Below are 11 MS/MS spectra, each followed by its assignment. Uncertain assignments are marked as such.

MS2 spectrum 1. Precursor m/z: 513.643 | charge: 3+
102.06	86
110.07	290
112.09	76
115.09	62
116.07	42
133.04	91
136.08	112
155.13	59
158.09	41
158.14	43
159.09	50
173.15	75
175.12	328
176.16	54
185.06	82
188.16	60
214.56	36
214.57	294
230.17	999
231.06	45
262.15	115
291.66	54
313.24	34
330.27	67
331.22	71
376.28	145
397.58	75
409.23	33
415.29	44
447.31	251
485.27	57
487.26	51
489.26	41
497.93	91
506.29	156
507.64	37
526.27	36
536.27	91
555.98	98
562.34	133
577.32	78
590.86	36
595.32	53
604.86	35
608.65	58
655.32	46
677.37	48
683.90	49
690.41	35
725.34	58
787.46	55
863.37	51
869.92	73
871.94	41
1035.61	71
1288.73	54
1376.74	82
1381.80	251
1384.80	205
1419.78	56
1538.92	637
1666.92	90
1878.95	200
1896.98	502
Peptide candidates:
#1 [+229.1629]-THNLK[+229.1629]AGPSR (prob. 90%)
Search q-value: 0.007; Source protein: Glycerol-3-phosphate dehydrogenase, mitochondrial (GPD2, P43304); Order not fixed by the main ion series: H2-N3, L4-K5, A6-G7
Labelled peaks: H immonium 110.07, R-NH3 immonium 112.09, y1-NH3 158.09, y1 175.12, cleaved tag 230.17, y2 262.15, b3++ 291.66, b1 331.22, y5 487.26, precursor-H2O+++ 507.64, b7++ 590.86, y9++ 604.86, precursor 1538.92

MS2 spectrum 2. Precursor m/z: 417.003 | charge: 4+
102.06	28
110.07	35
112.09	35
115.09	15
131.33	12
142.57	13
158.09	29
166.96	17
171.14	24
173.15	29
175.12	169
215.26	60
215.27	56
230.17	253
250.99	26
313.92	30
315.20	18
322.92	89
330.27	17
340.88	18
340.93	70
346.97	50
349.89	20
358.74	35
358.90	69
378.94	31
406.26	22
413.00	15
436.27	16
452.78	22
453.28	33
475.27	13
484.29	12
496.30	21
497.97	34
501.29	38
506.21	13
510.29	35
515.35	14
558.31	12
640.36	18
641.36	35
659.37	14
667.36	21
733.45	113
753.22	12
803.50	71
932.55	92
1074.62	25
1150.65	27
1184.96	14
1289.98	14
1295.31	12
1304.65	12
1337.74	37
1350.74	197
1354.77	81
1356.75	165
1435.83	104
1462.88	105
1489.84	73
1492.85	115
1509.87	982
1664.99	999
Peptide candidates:
#1 [+229.1629]-EK[+229.1629]SESNK[+229.1629]R (prob. 90%)
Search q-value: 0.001; Source protein: Chromobox protein homolog 5 (CBX5, P45973); Order not fixed by the main ion series: N6-K7
Labelled peaks: E immonium 102.06, R-NH3 immonium 112.09, y1-NH3 158.09, y1 175.12, cleaved tag 230.17, y3-NH3++ 315.20, b2++ 358.74, y7+++ 436.27, y6++ 475.27, b5-H2O++ 501.29, b5++ 510.29, y2-NH3 515.35, b6-H2O++ 558.31, y4 733.45, b3 803.50, b4 932.55, precursor 1664.99

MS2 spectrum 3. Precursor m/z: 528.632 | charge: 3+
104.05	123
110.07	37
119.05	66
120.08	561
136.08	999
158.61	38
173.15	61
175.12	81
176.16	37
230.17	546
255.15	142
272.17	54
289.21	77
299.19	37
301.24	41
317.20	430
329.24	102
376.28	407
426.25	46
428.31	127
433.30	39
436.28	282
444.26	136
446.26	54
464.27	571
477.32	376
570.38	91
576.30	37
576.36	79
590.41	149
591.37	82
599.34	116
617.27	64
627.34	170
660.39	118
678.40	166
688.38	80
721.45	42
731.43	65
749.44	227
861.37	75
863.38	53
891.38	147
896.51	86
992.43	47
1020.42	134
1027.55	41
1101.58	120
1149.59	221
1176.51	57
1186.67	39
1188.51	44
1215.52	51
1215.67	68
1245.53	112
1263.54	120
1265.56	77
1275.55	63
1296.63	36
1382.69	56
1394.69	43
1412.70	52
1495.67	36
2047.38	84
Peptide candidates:
#1 [+229.1629]-VVYSAFLMATPR (prob. 99%)
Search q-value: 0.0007; Source protein: 116 kDa U5 small nuclear ribonucleoprotein component (EFTUD2, Q15029); Order not fixed by the main ion series: L7-M8, A9-T10
Labelled peaks: M immonium 104.05, F immonium 120.08, Y immonium 136.08, y1 175.12, cleaved tag 230.17, y2-NH3 255.15, y2 272.17, a1 301.24, b1 329.24, y4-H2O 426.25, b2 428.31, y4 444.26, b3 591.37, b4-H2O 660.39, b4 678.40, y6 688.38, a5 721.45, b5-H2O 731.43, b5 749.44, b6 896.51

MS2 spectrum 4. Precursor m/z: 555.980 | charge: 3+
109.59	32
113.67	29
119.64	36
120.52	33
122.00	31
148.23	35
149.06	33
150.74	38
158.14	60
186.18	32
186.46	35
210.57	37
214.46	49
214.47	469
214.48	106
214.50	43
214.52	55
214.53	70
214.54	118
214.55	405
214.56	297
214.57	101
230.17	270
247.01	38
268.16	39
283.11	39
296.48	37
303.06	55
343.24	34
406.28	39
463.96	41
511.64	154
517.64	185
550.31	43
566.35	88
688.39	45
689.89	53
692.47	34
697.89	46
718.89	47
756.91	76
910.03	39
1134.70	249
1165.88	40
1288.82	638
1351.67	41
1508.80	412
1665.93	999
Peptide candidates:
#1 [+229.1629]-K[+229.1629]QK[+229.1629]TDEDD (prob. 60%)
#2 other (prob. 40%)
Labelled peaks: cleaved tag 230.17, precursor-NH3+++ 550.31, b5 1288.82, precursor 1665.93

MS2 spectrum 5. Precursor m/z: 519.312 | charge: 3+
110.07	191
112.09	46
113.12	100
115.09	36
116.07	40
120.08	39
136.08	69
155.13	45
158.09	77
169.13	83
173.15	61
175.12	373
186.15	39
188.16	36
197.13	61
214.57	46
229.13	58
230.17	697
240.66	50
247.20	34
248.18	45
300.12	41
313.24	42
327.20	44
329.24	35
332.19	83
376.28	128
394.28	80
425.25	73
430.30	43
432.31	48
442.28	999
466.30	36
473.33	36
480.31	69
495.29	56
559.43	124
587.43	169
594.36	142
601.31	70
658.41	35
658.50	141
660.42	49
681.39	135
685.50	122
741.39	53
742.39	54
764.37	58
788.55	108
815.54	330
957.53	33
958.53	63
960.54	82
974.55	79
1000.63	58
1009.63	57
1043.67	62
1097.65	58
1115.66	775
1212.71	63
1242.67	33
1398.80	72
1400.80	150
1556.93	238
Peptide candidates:
#1 [+229.1629]-K[+229.1629]VEPSDPVAR (prob. 90%)
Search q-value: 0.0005; Source protein: Transcription termination factor 2 (TTF2, Q9UNY4); Order not fixed by the main ion series: V2-E3, P4-D6, P7-A9
Labelled peaks: R-NH3 immonium 112.09, y1-NH3 158.09, y1 175.12, y2-NH3 229.13, cleaved tag 230.17, int PSD 300.12, y4-NH3 425.25, y4 442.28, a1 559.43, b1 587.43, a2 658.50, y7 741.39, b3 815.54

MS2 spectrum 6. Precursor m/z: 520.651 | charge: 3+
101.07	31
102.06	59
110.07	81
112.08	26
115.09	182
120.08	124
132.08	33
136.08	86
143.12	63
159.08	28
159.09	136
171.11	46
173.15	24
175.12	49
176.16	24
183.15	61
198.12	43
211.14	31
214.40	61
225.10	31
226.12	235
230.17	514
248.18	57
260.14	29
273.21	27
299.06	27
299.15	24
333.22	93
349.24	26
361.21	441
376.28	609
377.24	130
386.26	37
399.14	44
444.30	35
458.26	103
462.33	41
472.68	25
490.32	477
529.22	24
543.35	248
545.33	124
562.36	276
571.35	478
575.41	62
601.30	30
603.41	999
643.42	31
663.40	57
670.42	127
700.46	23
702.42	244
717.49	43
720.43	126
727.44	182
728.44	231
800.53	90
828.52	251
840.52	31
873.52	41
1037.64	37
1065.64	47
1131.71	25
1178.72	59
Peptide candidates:
#1 [+229.1629]-MPIVGLGTWK[+229.1629] (prob. 99%)
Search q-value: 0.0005; Source protein: Aldo-keto reductase family 1 member B10 (AKR1B10, O60218); Order not fixed by the main ion series: none
Labelled peaks: int GL-CO 143.12, int GT 159.08, W immonium 159.09, int GL 171.11, int PI-CO 183.15, int PI 211.14, cleaved tag 230.17, a1 333.22, b1 361.21, y1 376.28, b2 458.26, a3 543.35, y2-NH3 545.33, y2 562.36, b3 571.35, y3 663.40, b4 670.42, y4-H2O 702.42, y4 720.43, b5 727.44, b6 840.52

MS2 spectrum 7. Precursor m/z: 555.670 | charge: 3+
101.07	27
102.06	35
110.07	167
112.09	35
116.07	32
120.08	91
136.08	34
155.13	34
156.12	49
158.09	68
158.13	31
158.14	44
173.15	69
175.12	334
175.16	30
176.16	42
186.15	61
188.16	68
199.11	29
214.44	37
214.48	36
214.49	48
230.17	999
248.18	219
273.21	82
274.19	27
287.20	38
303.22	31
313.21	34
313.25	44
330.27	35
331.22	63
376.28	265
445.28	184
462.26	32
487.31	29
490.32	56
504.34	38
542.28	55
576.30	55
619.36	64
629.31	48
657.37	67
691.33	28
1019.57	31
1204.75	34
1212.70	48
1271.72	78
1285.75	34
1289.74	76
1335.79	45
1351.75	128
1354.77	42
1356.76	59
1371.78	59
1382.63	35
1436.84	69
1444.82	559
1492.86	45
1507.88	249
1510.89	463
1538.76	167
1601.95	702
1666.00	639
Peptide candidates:
#1 [+229.1629]-TMNIK[+229.1629]ENK[+229.1629] (prob. 90%)
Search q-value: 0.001; Source protein: Cell division cycle-associated 7-like protein (CDCA7L, Q96GN5); Order not fixed by the main ion series: I4-K5
Labelled peaks: E immonium 102.06, cleaved tag 230.17, a1 303.22, b1 331.22, y1 376.28, b2 462.26, y2 490.32, b3 576.30, y3 619.36, b7-H2O 1271.72, b7 1289.74

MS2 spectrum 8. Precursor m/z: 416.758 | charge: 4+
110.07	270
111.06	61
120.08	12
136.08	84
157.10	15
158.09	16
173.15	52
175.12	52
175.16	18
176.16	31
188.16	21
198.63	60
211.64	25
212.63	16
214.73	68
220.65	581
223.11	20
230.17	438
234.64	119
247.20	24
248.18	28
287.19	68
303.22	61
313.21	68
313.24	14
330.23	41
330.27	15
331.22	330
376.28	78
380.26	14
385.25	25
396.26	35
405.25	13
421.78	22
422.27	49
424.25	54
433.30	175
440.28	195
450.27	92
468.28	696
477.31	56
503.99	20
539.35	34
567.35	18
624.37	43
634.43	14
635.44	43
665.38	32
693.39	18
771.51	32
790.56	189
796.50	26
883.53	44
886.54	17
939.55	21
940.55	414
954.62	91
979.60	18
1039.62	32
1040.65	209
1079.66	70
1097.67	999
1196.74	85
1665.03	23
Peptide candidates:
#1 [+229.1629]-THVGSYK[+229.1629]GK[+229.1629] (prob. 99%)
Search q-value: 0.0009; Source protein: G-rich sequence factor 1 (GRSF1, Q12849); Order not fixed by the main ion series: none
Labelled peaks: H immonium 110.07, Y immonium 136.08, int VG 157.10, cleaved tag 230.17, b2++ 234.64, a1 303.22, b1 331.22, y1 376.28, y2 433.30, a2 440.28, b2-H2O 450.27, b2 468.28, y4++ 477.31, a3 539.35, b3 567.35, b4 624.37, int GSYK[+229.1629] 665.38, b5-H2O 693.39, y3 790.56, y5 1040.65, y6-H2O 1079.66, y6 1097.67, y7 1196.74

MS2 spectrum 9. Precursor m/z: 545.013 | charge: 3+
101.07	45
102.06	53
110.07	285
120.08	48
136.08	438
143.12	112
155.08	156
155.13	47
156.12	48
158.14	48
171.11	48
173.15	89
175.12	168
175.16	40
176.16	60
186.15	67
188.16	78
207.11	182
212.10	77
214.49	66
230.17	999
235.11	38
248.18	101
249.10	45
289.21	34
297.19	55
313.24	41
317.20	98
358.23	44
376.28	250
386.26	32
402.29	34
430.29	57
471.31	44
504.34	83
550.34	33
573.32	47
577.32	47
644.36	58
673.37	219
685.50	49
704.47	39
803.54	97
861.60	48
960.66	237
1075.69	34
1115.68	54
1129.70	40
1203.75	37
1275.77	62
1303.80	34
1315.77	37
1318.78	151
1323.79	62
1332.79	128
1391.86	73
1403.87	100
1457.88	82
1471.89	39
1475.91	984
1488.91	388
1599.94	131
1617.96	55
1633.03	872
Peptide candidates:
#1 [+229.1629]-SLQDVK[+229.1629]QK[+229.1629] (prob. 90%)
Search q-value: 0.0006; Source protein: Intermembrane lipid transfer protein VPS13C (VPS13C, Q709C8); Order not fixed by the main ion series: none
Labelled peaks: Q immonium 101.07, cleaved tag 230.17, a1 289.21, b1 317.20, y1 376.28, a2 402.29, b2 430.29, y2 504.34, b4 673.37, y3 861.60, y4 960.66, y5 1075.69, b6 1129.70, y6 1203.75, precursor 1633.03

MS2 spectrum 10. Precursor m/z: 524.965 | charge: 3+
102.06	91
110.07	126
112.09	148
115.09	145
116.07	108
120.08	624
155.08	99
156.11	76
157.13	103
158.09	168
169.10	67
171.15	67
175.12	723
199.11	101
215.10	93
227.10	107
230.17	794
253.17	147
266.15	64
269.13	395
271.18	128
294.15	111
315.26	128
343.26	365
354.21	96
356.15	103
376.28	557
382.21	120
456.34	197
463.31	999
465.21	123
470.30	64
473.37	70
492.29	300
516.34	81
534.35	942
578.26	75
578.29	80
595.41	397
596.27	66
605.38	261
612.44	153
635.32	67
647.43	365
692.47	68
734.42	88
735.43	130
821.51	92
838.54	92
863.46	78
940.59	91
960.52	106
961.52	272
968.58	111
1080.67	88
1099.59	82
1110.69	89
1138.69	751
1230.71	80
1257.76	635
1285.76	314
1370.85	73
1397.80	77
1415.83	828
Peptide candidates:
#1 [+42.0106]-ATPGNLGSSVLASK[+229.1629] (prob. 90%)
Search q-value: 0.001; Source protein: Phosphatidylinositol 5-phosphate 4-kinase type-2 alpha (PIP4K2A, P48426); Order not fixed by the main ion series: A1-T2, P3-V10
Labelled peaks: b2 215.10, cleaved tag 230.17, int PGN 269.13, b3-H2O 294.15, y1 376.28, int PGNL 382.21, y2 463.31, b5-H2O 465.21, y3-H2O 516.34, y3 534.35, b6-H2O 578.29, b7-H2O 635.32, y4 647.43

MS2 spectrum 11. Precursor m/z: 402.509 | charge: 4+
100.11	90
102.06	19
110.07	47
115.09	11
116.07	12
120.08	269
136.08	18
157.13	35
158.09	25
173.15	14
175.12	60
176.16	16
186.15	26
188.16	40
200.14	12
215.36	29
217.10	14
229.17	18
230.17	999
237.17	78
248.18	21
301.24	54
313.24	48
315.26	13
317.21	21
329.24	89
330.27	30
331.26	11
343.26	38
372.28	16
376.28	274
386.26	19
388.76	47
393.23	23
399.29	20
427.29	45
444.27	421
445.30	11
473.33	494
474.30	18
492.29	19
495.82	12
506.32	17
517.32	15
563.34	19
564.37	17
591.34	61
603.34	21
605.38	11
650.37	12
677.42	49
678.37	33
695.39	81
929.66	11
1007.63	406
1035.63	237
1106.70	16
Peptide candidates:
#1 [+229.1629]-VDFSK[+229.1629]VPK[+229.1629] (prob. 99%)
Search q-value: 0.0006; Source protein: Acetyl-CoA acetyltransferase, mitochondrial (ACAT1, P24752); Order not fixed by the main ion series: none
Labelled peaks: F immonium 120.08, cleaved tag 230.17, y2++ 237.17, a1 301.24, b1 329.24, y1 376.28, int SK[+229.1629]-H2O 427.29, b2 444.27, int SK[+229.1629] 445.30, y2 473.33, a3 563.34, b3 591.34, a4 650.37, b4 678.37, y4 929.66, a5 1007.63, b5 1035.63

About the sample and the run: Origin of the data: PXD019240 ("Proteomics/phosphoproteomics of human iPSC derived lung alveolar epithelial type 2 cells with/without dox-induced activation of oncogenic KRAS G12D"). Organism: Homo sapiens. The peptides come from proteins digested with trypsin. What were the spectra measured on? Q Exactive HF-X. The software merged each recognised isotope cluster into one peak at charge 1.